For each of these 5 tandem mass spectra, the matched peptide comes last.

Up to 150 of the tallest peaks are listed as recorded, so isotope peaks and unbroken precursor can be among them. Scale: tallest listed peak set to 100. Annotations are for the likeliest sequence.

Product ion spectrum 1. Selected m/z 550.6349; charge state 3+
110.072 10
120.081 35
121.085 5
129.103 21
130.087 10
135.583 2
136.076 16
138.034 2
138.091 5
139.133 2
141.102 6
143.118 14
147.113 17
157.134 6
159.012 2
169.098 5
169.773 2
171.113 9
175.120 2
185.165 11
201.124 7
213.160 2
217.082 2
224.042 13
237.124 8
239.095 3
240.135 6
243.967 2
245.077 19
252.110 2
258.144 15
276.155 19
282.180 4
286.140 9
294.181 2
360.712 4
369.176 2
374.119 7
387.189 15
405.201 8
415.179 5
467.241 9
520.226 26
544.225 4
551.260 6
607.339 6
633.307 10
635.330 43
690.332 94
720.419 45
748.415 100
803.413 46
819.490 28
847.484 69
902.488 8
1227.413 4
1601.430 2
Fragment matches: 147.113 [y1 +K]; 276.155 [y2 +E]; 405.201 [y3 +E]; 520.226 [y4 +D]; 633.307 [y5 +I]; 690.332 [y6 +G]; 803.413 [y7 +L]; 902.488 [y8 +V]; 467.241 [b3 +FYR]; 635.330 [b5 +PA]; 748.415 [b6 +I]; 847.484 [b7 +V]; 129.103 [y1-H2O]; 130.087 [y1-NH3]; 258.144 [y2-H2O]; 387.189 [y3-H2O]; 607.339 [a5]; 720.419 [a6]; 819.490 [a7]; 141.102 [int. PA-CO]; 143.118 [int. LG-CO]; 169.098 [int. PA]; 171.113 [int. LG]; 185.165 [int. IV-CO]; 213.160 [int. IV]; 217.082 [int. DE-CO]; 245.077 [int. DE]; 282.180 [int. PAI]; 286.140 [int. GID]; 374.119 [int. DEE]; 120.081 [immonium F]; 136.076 [immonium Y]; 121.085 [immonium F iso1]
Top candidate: FYRPAIVLGIDEEK [0.99]
Protein: Single-stranded-DNA-specific exonuclease RecJ (recJ, O32044)
Position in protein: 369-382
Organism: Bacillus subtilis
Order not shown by the fragments: F1-R3, P4-A5

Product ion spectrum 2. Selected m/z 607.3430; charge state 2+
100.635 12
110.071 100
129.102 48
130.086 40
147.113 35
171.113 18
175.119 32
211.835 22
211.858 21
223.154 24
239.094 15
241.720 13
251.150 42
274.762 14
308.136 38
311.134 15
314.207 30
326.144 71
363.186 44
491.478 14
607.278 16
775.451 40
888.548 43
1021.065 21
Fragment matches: 147.113 [y1 +K]; 363.186 [y3 +SE]; 775.451 [y7]; 888.548 [y8 +I]; 326.144 [b3 +TSH]; 129.102 [y1-H2O]; 130.086 [y1-NH3]; 308.136 [b3-H2O]; 223.154 [int. HI-CO]; 251.150 [int. HI]; 314.207 [int. TIV]; 110.071 [immonium H]
Top candidate: TSHITIVVSEK [0.90]
Protein: Large ribosomal subunit protein uL22 (rplV, P42060)
Position in protein: 100-110
Organism: Bacillus subtilis
Order not shown by the fragments: T1-H3, T5-V8, S9-E10

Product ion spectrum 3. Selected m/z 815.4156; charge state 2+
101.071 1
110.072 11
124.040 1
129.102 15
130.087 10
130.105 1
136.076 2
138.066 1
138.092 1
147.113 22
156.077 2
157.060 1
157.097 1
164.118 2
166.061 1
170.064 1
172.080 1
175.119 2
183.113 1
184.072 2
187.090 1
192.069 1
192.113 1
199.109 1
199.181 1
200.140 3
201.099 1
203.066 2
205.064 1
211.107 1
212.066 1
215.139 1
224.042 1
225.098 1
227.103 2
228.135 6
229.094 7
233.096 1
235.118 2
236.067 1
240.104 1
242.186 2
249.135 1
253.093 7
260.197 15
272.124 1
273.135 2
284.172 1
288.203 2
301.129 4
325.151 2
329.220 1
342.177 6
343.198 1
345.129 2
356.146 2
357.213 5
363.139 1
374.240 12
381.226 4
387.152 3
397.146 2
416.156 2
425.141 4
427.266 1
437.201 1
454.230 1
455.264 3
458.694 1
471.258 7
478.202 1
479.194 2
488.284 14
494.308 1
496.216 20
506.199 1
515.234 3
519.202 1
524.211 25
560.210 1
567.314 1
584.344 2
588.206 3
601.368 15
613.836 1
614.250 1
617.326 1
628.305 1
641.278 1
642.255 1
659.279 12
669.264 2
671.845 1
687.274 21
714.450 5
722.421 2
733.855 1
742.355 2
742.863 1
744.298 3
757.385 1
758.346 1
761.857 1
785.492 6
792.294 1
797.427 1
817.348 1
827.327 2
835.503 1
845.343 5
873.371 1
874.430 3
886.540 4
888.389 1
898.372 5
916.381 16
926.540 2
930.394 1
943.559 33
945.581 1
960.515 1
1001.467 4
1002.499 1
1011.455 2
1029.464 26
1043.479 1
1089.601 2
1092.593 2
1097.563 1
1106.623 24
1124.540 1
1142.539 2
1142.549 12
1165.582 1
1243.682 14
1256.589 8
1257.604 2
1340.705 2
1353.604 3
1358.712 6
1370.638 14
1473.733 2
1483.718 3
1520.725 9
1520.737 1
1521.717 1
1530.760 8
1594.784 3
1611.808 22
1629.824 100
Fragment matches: 147.113 [y1 +K]; 260.197 [y2 +L]; 374.240 [y3 +N]; 488.284 [y4 +N]; 601.368 [y5 +L]; 714.450 [y6 +I]; 785.492 [y7 +A]; 886.540 [y8 +T]; 943.559 [y9 +G]; 1106.623 [y10 +Y]; 1243.682 [y11 +H]; 1358.712 [y12 +D]; 1473.733 [y13 +D]; 1530.760 [y14 +G]; 157.097 [b2 +VG]; 272.124 [b3 +D]; 387.152 [b4 +D]; 524.211 [b5 +H]; 687.274 [b6 +Y]; 744.298 [b7 +G]; 845.343 [b8 +T]; 916.381 [b9 +A]; 458.694 [b9²⁺]; 1029.464 [b10 +I]; 515.234 [b10²⁺]; 1142.549 [b11 +L]; 1256.589 [b12 +N]; 1370.638 [b13 +N]; 1483.718 [b14 +L]; 130.087 [y1-NH3]; 242.186 [y2-H2O]; 357.213 [y3-NH3]; 471.258 [y4-NH3]; 584.344 [y5-NH3]; 926.540 [y9-NH3]; 1089.601 [y10-NH3]; 613.836 [y11-NH3²⁺]; 1340.705 [y12-H2O]; 506.199 [b5-H2O]; 669.264 [b6-H2O]; 827.327 [b8-H2O]; 898.372 [b9-H2O]; 1011.455 [b10-H2O]; 1124.540 [b11-H2O]; 1353.604 [b13-NH3]; 733.855 [b14-NH3²⁺]; 129.102 [a2]; 496.216 [a5]; 659.279 [a6]; 817.348 [a8]; 888.389 [a9]; 1001.467 [a10]; 1629.824 [p]; 200.140 [int. LN-CO]; 201.099 [int. NN-CO]; 225.098 [int. DH-CO]; 228.135 [int. LN]; 229.094 [int. NN]; 253.093 [int. DH]; 273.135 [int. HY-CO]; 301.129 [int. HY]; 342.177 [int. LNN]; 343.198 [int. GTAI]; 416.156 [int. DHY]; 425.141 [int. GDDH]; 455.264 [int. ILNN]; 110.072 [immonium H]; 136.076 [immonium Y]; 130.105 [a2 iso1]
Top candidate: VGDDHYGTAILNNLK [0.99]
Protein: Ribokinase (rbsK, P36945)
Position in protein: 61-75
Organism: Bacillus subtilis
Order not shown by the fragments: none

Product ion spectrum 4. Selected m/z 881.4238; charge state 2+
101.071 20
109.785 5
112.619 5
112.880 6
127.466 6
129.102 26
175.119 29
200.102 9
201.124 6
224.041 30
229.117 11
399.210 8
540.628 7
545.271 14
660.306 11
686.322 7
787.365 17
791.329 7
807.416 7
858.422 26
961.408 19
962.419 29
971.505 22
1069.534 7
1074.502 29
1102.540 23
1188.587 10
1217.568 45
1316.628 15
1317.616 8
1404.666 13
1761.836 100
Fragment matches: 175.119 [y1 +R]; 858.422 [y8]; 971.505 [y9 +I]; 1102.540 [y10 +M]; 1217.568 [y11 +D]; 1316.628 [y12 +V]; 545.271 [b5]; 660.306 [b6 +D]; 791.329 [b7 +M]; 1761.836 [p]; 101.071 [immonium Q]
Top candidate: KGEMVDMINNGNGQVR [0.90]
Protein: Large ribosomal subunit assembly factor BipA (bipA, O07631)
Position in protein: 425-440
Organism: Bacillus subtilis
Order not shown by the fragments: K1-M4, N9-V15

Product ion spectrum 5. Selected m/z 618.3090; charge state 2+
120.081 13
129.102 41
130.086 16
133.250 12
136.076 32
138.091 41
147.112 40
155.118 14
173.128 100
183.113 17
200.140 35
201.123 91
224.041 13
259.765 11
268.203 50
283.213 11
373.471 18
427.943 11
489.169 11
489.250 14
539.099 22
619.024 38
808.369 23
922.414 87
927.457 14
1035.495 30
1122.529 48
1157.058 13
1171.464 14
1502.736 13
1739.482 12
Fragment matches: 147.112 [y1 +K]; 808.369 [y6]; 922.414 [y7 +N]; 1035.495 [y8 +L]; 1122.529 [y9 +S]; 201.123 [b2 +IS]; 129.102 [y1-H2O]; 130.086 [y1-NH3]; 183.113 [b2-H2O]; 173.128 [a2]
Top candidate: ISLNENC[+71.0371]MLK [0.90]
Protein: Chemotaxis protein CheA (cheA, P29072)
Position in protein: 170-179
Organism: Bacillus subtilis

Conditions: The sample material stems from Bacillus subtilis subsp. subtilis str. 168. Protein digestion was performed with trypsin. Run on Q Exactive.